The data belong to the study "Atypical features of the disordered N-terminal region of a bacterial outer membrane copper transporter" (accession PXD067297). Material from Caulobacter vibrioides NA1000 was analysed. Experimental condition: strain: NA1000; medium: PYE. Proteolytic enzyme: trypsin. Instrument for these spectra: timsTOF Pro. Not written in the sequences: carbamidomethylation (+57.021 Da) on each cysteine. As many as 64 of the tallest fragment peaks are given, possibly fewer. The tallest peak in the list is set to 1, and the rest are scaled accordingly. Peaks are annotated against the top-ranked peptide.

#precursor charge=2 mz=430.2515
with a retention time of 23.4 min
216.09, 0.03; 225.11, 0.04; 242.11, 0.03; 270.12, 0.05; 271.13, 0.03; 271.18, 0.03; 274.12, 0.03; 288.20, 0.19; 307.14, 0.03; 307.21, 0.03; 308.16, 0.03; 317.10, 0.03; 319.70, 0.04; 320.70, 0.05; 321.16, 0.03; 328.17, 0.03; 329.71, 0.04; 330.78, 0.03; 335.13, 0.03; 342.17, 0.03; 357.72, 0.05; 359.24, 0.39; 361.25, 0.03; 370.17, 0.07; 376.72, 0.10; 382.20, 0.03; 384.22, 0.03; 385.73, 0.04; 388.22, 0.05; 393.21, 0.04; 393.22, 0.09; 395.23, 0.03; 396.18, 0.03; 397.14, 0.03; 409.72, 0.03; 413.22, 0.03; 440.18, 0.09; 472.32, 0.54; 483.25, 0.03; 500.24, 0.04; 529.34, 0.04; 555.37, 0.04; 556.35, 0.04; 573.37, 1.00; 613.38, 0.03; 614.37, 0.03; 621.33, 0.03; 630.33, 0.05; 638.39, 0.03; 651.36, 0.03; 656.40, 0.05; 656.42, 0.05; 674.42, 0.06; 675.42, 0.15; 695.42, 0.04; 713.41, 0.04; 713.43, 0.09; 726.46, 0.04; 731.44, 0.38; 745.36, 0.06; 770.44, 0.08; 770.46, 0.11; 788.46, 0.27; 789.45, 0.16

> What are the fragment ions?
mz,ion
573.37,y5
472.32,y4
359.24,y3
731.44,y7
788.46,y8
288.20,y2
770.46,y8-H2O
713.43,y7-H2O
370.17,b5-H2O
674.42,y6
656.40,y6-H2O
556.35,y5-NH3
385.73,y8-H2O++
271.18,y2-NH3
483.25,b6-H2O
216.09,int. GGT

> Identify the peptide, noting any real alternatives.
AGGTTLALR, secure

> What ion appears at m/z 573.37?
Identity of m/z 573.37: y5 - the last 5 residues (TLALR), charge 1+.

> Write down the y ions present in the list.
y2, y3, y4, y5, y6, y7 and y8.

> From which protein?
Bifunctional purine biosynthesis protein PurH (purH, Q9ABY4), residues 172 to 180.

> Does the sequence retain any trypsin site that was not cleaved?
None were missed.